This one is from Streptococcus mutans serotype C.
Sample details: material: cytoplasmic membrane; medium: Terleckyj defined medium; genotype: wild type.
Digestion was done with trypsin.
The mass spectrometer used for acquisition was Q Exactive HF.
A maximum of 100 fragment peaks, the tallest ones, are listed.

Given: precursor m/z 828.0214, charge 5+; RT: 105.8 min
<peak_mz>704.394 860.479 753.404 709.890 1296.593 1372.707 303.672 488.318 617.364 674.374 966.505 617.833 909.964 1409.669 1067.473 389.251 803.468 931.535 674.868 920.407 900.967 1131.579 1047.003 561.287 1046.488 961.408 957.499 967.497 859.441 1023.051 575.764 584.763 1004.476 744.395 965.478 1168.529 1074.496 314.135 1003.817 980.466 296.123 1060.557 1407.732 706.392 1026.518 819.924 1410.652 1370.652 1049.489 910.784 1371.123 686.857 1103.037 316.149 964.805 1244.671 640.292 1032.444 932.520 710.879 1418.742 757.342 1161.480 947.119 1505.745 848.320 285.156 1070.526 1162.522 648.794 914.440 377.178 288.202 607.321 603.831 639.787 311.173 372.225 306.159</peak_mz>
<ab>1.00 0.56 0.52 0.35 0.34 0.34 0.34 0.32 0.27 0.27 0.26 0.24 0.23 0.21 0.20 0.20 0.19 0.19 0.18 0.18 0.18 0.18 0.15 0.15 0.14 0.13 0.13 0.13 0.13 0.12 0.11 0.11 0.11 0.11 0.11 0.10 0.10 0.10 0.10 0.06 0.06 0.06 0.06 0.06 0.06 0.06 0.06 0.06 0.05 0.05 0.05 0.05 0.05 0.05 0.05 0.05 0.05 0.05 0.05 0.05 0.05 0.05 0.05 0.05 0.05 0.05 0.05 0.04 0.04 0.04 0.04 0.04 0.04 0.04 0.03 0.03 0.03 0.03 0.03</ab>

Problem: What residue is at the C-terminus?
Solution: That is arginine (R).

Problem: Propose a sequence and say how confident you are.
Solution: KSVRHPETGEIIASPDTLITEDMAHYIAEAGVSEVTIR, 99%

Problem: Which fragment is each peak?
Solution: y6 (704.39); y8 (860.48); b14 2+ (753.40); b13 2+ (709.89); y4 (488.32); y5 (617.36); b12 2+ (674.37); b18 2+ (966.51); b11 2+ (617.83); b17 2+ (909.96); y3 (389.25); y7 (803.47); y9 (931.54); b17-H2O 2+ (900.97); y11 (1131.58); b10 2+ (561.29); y19 2+ (1046.49); b18-H2O 2+ (957.50); b16 2+ (859.44); b19 2+ (1023.05); b14-H2O 2+ (744.40); internal PDT (314.14); internal PDT-H2O (296.12); y10 (1060.56); y13 (1407.73); y20 2+ (1103.04); internal VSE (316.15); b26 3+ (964.81); y12 (1244.67); y2 (288.20); y3-NH3 (372.23)

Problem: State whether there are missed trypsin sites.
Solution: The number of missed sites is 2: after K1 and R4.

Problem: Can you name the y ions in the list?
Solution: y2, y3, y4, y5, y6, y7, y8, y9, y10, y11, y12, y13, y19 and y20.

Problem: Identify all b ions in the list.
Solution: b10, b11, b12, b13, b14, b16, b17, b18, b19 and b26.